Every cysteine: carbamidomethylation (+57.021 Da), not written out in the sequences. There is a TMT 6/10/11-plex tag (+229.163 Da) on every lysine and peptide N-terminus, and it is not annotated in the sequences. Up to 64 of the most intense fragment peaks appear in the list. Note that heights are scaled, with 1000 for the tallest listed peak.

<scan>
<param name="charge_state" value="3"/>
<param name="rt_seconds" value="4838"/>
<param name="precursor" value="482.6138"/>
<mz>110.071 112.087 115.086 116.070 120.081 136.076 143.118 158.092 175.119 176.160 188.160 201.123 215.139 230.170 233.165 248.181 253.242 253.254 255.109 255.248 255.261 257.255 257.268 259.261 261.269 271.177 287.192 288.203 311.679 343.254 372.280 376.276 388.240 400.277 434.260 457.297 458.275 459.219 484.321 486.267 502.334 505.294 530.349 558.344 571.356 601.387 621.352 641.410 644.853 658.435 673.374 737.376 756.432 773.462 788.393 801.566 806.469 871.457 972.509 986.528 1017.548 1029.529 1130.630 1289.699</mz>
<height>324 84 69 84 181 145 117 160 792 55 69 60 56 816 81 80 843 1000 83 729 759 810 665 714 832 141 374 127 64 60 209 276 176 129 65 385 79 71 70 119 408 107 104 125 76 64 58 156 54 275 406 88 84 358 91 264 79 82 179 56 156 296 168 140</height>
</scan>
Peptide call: GLGTDDRTLIR
Conf.: firm
Chemical formula: C58[13C]4H109N18[15N]O20 | Calculated monoisotopic mass: 1444.8201 Da | Mass error: -0.4 ppm | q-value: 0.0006 | Species: Mytilus galloprovincialis | Residues whose order the peaks leave open: T8-L9
Assigned peaks: 112.087 [R-NH3 immonium] | 158.092 [y1-NH3] | 175.119 [y1] | 230.170 [cleaved tag] | 271.177 [y2-NH3] | 287.192 [b1] | 288.203 [y2] | 372.280 [a2] | 400.277 [b2] | 457.297 [b3] | 484.321 [y4-H2O] | 486.267 [y8-H2O^2] | 502.334 [y4] | 530.349 [a4] | 558.344 [b4] | 641.410 [y5-NH3] | 658.435 [y5] | 673.374 [b5] | 756.432 [y6-NH3] | 773.462 [y6] | 788.393 [b6] | 871.457 [y7-NH3] | 972.509 [y8-NH3] | 1029.529 [y9-NH3]

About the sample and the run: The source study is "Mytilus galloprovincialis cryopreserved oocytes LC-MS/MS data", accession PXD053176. organism=Mytilus galloprovincialis. Enzyme: trypsin. The mass spectrometer was LTQ Orbitrap Elite.